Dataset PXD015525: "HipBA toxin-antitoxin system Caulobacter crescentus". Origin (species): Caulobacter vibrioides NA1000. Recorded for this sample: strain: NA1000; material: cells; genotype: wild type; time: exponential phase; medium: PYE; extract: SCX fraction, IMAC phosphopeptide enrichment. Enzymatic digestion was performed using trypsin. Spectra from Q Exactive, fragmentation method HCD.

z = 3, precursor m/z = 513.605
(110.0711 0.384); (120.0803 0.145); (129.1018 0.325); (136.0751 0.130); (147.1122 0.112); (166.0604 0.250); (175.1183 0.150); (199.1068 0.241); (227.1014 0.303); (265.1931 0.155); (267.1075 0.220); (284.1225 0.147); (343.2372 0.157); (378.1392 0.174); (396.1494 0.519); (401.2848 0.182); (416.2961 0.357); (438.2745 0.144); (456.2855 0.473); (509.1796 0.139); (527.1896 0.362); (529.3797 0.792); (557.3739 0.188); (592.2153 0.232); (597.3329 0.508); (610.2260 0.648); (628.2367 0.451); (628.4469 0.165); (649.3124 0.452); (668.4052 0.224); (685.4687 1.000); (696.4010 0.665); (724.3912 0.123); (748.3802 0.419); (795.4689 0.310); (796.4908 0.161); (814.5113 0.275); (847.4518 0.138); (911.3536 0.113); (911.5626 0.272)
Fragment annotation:
mz,ion
685.4687,y6
529.3797,y4
610.2260,b5-H2O
396.1494,b3
456.2855,y8++
628.2367,b5
110.0711,imm H
527.1896,b4
416.2961,y3
129.1018,y1-H2O
227.1014,internal PE
814.5113,y7
911.5626,y8
166.0604,b1
199.1068,internal TP
267.1075,b2
378.1392,b3-H2O
628.4469,y5
343.2372,y6++
265.1931,y4++
284.1225,internal PEG
509.1796,b4-H2O
911.3536,b8
147.1122,y1
Ranking:
#1 [Formyl]-HTEMTPEGVLLRK (highly likely)
Molecular formula: C66H111N19O21S
Theoretical neutral mass: 1537.7923 Da
Backbone bonds with an ion: 11 of 12
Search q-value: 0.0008
Protein match: DNA-directed RNA polymerase subunit beta' (rpoC, Q9AAU1)
Protein's organism: Caulobacter vibrioides
Order not shown by the fragments: L11-R12